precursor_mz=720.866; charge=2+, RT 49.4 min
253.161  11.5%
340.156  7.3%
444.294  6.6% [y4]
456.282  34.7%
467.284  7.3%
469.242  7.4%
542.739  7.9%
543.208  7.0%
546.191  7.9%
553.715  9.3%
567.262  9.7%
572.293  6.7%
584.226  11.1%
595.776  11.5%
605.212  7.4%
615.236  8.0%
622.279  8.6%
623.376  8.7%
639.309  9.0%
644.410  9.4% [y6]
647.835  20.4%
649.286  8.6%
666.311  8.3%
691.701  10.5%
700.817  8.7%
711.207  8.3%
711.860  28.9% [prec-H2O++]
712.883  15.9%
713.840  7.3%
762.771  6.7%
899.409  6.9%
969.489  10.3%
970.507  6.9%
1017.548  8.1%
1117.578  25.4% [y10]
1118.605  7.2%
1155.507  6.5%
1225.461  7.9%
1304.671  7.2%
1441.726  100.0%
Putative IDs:
- HWTENELSGVLR (prob. 0.90)
Cleavages seen: 3 of 11 | Stretches of unproven order: H1-W2, T3-E6, L7-S8, G9-R12

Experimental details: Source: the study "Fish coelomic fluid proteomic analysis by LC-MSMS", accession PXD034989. Cleavage enzyme: trypsin. Spectra were acquired on timsTOF Pro.